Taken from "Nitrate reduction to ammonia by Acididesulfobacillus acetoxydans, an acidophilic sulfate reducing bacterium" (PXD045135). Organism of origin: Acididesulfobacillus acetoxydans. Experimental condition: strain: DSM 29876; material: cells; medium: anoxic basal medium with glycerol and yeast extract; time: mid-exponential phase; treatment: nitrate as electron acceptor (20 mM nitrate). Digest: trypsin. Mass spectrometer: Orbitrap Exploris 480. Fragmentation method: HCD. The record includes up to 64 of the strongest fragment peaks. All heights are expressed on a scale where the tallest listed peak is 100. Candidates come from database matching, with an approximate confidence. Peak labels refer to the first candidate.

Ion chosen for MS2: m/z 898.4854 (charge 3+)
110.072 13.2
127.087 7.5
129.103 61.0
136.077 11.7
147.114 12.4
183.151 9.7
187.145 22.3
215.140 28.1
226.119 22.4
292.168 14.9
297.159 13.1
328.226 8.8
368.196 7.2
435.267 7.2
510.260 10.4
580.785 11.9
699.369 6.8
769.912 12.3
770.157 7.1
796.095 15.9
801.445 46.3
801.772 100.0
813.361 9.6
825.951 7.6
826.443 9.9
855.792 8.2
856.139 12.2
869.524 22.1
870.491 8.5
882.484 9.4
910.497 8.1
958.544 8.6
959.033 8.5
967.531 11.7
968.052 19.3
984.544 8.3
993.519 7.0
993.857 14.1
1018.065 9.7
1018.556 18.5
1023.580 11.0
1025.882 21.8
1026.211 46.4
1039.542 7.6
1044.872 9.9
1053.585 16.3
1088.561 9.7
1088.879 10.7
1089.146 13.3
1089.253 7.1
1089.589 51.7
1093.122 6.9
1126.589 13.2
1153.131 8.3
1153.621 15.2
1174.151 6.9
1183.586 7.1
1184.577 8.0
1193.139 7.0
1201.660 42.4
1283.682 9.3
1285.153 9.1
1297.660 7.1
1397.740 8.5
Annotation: 147.114: y1, 510.260: y4, 825.951: y14^2, 882.484: y15^2, 967.531: y17^2, 1018.065: y18^2, 1053.585: y19^2, 1153.131: y21^2, 1201.660: y22^2, 801.445: y22^3, 855.792: y23^3, 292.168: b2, 1174.151: b21^2, 129.103: y1-H2O, 958.544: y17-H2O^2, 959.033: y17-NH3^2, 1193.139: y22-NH3^2, 136.077: imm(Y)
Candidate: KYPQAATGLLYASGPLRPWLYAEK - 0.90
Chemical formula: C128H193N31O33
Monoisotopic mass: 2692.4377 Da
Mass error: -1.2 ppm
Cleavages seen: 11 of 23
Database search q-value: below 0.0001
Protein match: Glycerophosphodiester phosphodiesterase domain protein (DEACI_1307, A0A8S0WML7)
Position in protein: 150-173
Measured neutral mass: 2692.434 Da